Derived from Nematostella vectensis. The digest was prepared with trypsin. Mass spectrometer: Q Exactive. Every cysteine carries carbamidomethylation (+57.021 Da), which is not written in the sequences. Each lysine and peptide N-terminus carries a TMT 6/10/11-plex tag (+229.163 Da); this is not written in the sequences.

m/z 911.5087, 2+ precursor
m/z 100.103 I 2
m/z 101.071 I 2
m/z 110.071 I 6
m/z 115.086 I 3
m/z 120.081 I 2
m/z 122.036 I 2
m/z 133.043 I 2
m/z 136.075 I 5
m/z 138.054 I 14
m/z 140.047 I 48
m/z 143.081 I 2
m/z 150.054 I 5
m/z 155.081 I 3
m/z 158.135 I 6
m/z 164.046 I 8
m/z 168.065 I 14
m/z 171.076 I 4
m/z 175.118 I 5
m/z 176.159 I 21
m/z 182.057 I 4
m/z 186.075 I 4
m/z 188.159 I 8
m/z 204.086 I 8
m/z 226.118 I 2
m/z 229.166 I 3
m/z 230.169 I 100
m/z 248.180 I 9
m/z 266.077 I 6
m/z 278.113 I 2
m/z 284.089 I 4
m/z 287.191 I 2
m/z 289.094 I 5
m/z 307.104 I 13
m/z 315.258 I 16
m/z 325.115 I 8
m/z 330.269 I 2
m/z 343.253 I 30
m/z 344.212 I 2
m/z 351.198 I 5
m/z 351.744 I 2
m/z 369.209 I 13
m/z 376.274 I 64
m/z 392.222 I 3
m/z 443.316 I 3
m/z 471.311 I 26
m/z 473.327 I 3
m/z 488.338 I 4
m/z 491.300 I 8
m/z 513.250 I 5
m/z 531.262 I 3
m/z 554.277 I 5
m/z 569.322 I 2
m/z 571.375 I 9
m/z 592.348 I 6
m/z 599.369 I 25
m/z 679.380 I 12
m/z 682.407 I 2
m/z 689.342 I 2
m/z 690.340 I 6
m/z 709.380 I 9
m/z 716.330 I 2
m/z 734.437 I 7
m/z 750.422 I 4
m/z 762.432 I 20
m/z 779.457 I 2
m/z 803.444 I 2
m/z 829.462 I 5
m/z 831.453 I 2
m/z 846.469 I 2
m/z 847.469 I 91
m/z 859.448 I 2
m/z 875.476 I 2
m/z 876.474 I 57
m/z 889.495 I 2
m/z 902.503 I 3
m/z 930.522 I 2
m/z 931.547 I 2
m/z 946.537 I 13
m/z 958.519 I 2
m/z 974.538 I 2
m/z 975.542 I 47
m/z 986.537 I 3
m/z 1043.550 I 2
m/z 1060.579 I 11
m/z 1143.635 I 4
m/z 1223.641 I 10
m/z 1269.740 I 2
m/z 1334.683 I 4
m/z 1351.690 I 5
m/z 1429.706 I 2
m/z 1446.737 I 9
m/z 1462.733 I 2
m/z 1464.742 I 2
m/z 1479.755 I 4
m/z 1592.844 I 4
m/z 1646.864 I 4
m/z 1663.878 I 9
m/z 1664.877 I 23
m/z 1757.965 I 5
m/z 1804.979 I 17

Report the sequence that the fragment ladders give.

The 2+ precursor at m/z 911.5087 corresponds to a neutral mass of 1821.003 Da.

Start at 19.018 (water plus a proton) and follow the y series from the C-terminus:
y1 376.274: +357.256 = K(+229.16)
y2 491.300: +115.026 = D
y3 592.348: +101.048 = T
y4 679.380: +87.032 = S
y5 750.422: +71.042 = A
y6 847.469: +97.047 = P
y7 946.537: +99.068 = V
y8 1060.579: +114.042 = N
y9 1223.641: +163.062 = Y
y10 1351.690: +128.049 = Q
y11 1479.755: +128.065 = Q
From the end of the y ladder to the whole peptide (MH+): 342.26 = L/I with the terminal +229.16

b ions in order from the N-terminus, measured from a proton (1.007):
b1 343.253: +342.246 = L/I with the terminal +229.16
b2 471.311: +128.058 = Q
b3 599.369: +128.058 = Q
b4 762.432: +163.063 = Y
b5 876.474: +114.042 = N
b6 975.542: +99.068 = V
b8 1143.635: +168.093 = a gap, perhaps A + P
b(n) 1446.737: +303.102 = an unresolved gap
MH+ less water exceeds the last b ion by 357.26, corresponding to K(+229.16)

So the match is LQQYNVPASTDK, and its mass works out to 1821.004 Da. The mass differences alone cannot distinguish L from I.

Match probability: 99%
Annotation:
y(1) 376.274
y(2) 491.300
y(3) 592.348
y(4) 679.380
y(5) 750.422
y(6) 847.469
y(7) 946.537
y(8) 1060.579
y(9) 1223.641
y(10) 1351.690
y(11) 1479.755
b(1) 343.253
b(2) 471.311
b(3) 599.369
b(4) 762.432
b(5) 876.474
b(6) 975.542
b(8) 1143.635
b(11) 1446.737
y(6)-18 829.462
y(8)-17 1043.550
y(10)-17 1334.683
y(11)-17 1462.733
b(5)-17 859.448
b(6)-17 958.519
b(11)-17 1429.706
a(1) 315.258
a(2) 443.316
a(3) 571.375
a(4) 734.437
precursor-18^2+ 902.503
internal YN 278.113
immonium Q 101.071
immonium Y 136.075
tag ion 230.169